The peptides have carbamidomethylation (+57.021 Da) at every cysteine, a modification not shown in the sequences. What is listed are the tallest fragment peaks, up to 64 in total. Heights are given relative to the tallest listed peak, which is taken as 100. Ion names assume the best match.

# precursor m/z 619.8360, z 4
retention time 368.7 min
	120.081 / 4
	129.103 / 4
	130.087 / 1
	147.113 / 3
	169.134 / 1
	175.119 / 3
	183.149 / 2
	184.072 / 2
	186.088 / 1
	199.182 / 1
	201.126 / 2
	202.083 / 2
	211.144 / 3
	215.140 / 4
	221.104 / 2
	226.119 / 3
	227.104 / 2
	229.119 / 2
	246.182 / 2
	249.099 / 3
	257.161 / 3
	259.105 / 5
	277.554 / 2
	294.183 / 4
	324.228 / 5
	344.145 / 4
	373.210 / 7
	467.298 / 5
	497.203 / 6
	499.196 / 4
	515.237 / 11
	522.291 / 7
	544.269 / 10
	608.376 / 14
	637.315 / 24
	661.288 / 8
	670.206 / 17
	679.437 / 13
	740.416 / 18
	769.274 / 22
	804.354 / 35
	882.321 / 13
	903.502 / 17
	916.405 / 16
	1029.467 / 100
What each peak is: 129.103 (y1-H2O); 130.087 (y1-NH3); 147.113 (y1); 183.149 (internal-PL-CO); 184.072 (internal-NS-H2O); 186.088 (b3); 202.083 (internal-NS); 211.144 (internal-PL); 226.119 (internal-PQ); 227.104 (internal-PE); 259.105 (internal-NSG); 324.228 (internal-PLL); 373.210 (y3); 515.237 (y9(2+)); 544.269 (y5); 608.376 (b7); 679.437 (internal-PLLIEL); 804.354 (y7); 1029.467 (y9)
Best candidate: AGGVPLLIELINSGLPQMEGNPEK, probability 0.90
Modifications: none
Formula: C109H182N28O35S
Monoisotopic mass: 2475.3043 Da
Error: +4.3 ppm
Backbone bonds with an ion: 7 of 23
Measured neutral mass: 2475.315 Da
Order taken from the database: A1-G3, V4-L7, I8-L15, P16-Q17, M18-E19, G20-N21, P22-E23

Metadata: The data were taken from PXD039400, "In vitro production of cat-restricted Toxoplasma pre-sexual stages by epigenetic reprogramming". Organisms in this study: Homo sapiens and Toxoplasma gondii RH. Sample details: strain: RH AP2XII-1 mAID / AP2XI-2 mAID; material: infected human foreskin fibroblast cells; genotype: AP2XII-1 and AP2XI-2 conditional double knockdown (auxin-inducible degron); treatment: indole-3-acetic acid (AP2 depletion); time: 48 h; medium: DMEM with 10% fetal bovine serum. Protease: trypsin. The peptides were measured on Q Exactive HF.